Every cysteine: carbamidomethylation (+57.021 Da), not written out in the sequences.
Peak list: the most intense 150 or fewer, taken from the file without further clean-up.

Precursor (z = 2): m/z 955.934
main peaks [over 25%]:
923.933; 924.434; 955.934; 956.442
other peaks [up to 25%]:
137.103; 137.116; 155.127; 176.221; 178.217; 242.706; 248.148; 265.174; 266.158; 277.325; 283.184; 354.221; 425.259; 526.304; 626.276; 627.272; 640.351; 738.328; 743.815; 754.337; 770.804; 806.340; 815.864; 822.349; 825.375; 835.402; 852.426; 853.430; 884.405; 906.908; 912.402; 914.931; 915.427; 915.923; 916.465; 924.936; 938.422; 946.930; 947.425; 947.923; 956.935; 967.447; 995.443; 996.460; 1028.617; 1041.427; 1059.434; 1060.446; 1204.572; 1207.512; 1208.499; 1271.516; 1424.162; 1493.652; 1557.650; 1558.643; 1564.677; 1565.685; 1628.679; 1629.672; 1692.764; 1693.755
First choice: ER[Label:13C(6)15N(4)]NTDQASM[Oxidation]PDNTAAQK[Label:13C(6)15N(2)]
Certainty: confident, 99%
Explained intensity: 86%; Order taken from the database: E1-D5, P10-D11
Marked peaks:
mz,ion
956.442,prec^2+ 13C
955.934,prec^2+
923.933,prec-CH4SO^2+
924.434,prec-CH4SO^2+ 13C
956.935,prec^2+ 13C2
626.276,b5
1059.434,b9
924.936,prec-CH4SO^2+ 13C2
947.425,prec-NH3^2+
852.426,y8
1060.446,b9 13C
354.221,y3
995.443,b9-CH4SO
266.158,y2-NH3
640.351,y6
947.923,prec-NH3^2+ 13C
946.930,prec-H2O^2+
425.259,y4
1564.677,b15-CH4SO
283.184,y2
825.375,b7
853.430,y8 13C
1271.516,b11
265.174,y2-H2O
1629.672,b15 13C
912.402,b8
1207.512,b11-CH4SO
137.116,y1-H2O
1628.679,b15
155.127,y1
1565.685,b15-CH4SO 13C
1493.652,b14-CH4SO
526.304,y5
806.340,b15-NH3^2+
754.337,b6
1041.427,b9-H2O
1558.643,b14 13C
1557.650,b14
884.405,a8
743.815,b13^2+
835.402,y8-NH3
770.804,b14-NH3^2+

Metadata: The sample was prepared from Homo sapiens. Conditions of this sample: strain: PC-3; material: cells; extract: streptavidin pull-down of APEX-biotinylated proteins; silac mix: light empty-vector APEX control and heavy APEX-G3BP1. Digest: trypsin. Spectra from Orbitrap Fusion Lumos, fragmentation method HCD.